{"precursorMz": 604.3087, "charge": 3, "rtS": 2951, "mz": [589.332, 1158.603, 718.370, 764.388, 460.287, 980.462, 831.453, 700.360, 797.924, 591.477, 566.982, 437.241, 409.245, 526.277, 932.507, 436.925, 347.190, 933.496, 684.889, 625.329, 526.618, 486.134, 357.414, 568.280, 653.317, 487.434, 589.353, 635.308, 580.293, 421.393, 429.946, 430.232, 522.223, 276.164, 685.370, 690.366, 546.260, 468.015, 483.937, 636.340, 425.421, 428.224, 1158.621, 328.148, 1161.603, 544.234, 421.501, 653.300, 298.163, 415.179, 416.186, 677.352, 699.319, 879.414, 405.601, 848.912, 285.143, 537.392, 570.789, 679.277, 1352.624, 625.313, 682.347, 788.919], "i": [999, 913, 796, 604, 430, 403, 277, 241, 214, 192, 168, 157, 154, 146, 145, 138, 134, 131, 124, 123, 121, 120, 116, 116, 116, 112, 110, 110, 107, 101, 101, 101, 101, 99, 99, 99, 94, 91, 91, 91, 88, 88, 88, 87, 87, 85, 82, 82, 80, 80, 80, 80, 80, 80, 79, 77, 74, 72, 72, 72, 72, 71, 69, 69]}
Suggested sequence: TDPEPLPETIEELATR
Certainty: firm, 99%
Chemical formula: C78H127N19O30
Error: +2.6 ppm
Matched intensity: 51%
Bonds covered: 9 of 15
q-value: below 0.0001
Protein: Tryptophan--tRNA ligase (trpS, Q9AC05)
Location: 236-251
Observed mass: 1809.904 Da
Residues the ladder does not order: T1-D2, P3-P5, P7-E8, L13-A14, T15-R16
Peak identities:
276.164	y2
437.241	internal PEPL
460.287	y4
522.223	b5-H2O
570.789	y10-H2O^2+
589.332	y5
635.308	b6-H2O
636.340	y11^2+
653.317	b6
699.319	internal PETIEE
700.360	y6-H2O
718.370	y6
788.919	y14-H2O^2+
797.924	y14^2+
831.453	y7
879.414	b8
932.507	y8
980.462	b9
1158.603	y10

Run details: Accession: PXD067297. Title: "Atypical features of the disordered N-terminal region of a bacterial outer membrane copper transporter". The biological source of the sample is Caulobacter vibrioides NA1000. Sample details: strain: NA1000; medium: PYE. Digestion protease: trypsin. The instrument was timsTOF Pro.